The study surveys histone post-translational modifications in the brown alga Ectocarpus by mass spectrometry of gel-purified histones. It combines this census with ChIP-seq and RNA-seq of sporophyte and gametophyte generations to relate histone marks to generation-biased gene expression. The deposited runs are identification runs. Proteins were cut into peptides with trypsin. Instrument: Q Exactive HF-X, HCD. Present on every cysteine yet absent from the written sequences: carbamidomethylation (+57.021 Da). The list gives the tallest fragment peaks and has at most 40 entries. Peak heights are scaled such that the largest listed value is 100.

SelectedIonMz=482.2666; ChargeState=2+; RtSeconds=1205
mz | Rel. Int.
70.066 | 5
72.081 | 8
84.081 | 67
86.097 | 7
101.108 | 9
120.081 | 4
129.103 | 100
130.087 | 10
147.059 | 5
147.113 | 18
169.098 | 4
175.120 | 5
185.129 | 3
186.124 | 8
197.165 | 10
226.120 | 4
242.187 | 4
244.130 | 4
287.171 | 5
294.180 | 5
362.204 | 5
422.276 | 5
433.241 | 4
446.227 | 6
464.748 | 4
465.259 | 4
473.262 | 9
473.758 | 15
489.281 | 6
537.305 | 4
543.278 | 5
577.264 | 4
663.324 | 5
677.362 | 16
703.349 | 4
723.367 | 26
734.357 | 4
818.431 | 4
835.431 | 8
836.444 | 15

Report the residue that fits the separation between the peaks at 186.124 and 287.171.
Gap 101.047: threonine (T), residue mass 101.048.

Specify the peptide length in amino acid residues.
9 amino acid residues.

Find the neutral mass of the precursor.
962.519 Da, where the mass equals 2 times (m/z − 1.00728).

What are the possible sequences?
1. KGTPFASQK 0.99

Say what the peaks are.
147.113 [y1+ +K] | 362.204 [y3+ +SQ] | 433.241 [y4+ +A] | 677.362 [y6+ +PF] | 835.431 [y8+ +GT] | 186.124 [b2+ +KG] | 287.171 [b3+ +T] | 129.103 [y1-H2O+] | 130.087 [y1-NH3+] | 169.098 [b2-NH3+] | 101.108 [a1+] | 473.262 [prec-H2O++] | 473.758 [prec-NH3++] | 70.066 [immonium P] | 84.081 [immonium K-NH3] | 120.081 [immonium F]
Further peaks fit a co-eluting peptide: KIADDKFK [z=2] - 242.187 [b2+] | 294.180 [y2+] | 422.276 [y3+] | 537.305 [y4+] | 543.278 [b5+] | 723.367 [y6+]